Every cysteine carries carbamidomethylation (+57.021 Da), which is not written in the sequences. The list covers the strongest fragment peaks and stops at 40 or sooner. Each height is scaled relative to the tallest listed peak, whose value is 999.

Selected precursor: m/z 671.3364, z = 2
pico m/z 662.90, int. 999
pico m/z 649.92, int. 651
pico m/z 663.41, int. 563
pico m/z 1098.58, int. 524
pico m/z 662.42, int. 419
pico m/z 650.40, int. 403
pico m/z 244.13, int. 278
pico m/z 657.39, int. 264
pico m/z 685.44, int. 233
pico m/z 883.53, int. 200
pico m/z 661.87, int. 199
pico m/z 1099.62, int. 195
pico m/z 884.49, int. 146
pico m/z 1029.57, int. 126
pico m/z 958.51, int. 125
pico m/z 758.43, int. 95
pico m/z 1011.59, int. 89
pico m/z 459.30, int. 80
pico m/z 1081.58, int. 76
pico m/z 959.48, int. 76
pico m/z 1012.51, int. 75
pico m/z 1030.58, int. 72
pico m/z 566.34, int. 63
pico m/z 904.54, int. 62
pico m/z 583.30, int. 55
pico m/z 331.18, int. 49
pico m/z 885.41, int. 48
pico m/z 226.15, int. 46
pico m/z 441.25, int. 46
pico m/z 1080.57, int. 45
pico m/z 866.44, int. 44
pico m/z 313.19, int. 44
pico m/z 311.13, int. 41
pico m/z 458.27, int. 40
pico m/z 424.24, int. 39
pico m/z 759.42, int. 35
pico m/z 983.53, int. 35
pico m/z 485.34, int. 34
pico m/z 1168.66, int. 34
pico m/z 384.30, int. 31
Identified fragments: 244.13 (y2) | 458.27 (y4) | 758.43 (y7) | 958.51 (y9) | 1029.57 (y10) | 313.19 (b3) | 384.30 (b4) | 485.34 (b5) | 884.49 (b9) | 983.53 (b10) | 1098.58 (b11) | 226.15 (y2-H2O) | 441.25 (y4-NH3) | 1011.59 (y10-H2O) | 566.34 (b6-H2O) | 866.44 (b9-H2O) | 1080.57 (b11-H2O) | 1081.58 (b11-NH3) | 662.42 (prec-H2O²⁺) | 759.42 (y7 isotope) | 885.41 (b9 isotope) | 959.48 (y9 isotope) | 1030.58 (y10 isotope) | 1099.62 (b11 isotope)
Putative peptide: PSQATVQGDVDPK - 0.99
Chemical formula: C56H92N16O22; Theoretical neutral mass: 1340.6572 Da; Explained intensity: 41%; Bond coverage: 7 of 12; Measured neutral mass: 1340.658 Da; Stretches of unproven order: P1-Q3, Q7-D9, P12-K13

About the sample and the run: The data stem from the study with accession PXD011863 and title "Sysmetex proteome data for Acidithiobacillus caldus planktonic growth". The sample was taken from Acidithiobacillus caldus. Recorded for this sample: material: planktonic cells. For digestion, trypsin was used. The instrument used was LTQ Orbitrap Elite. Fragment tolerance: 0.5 m/z.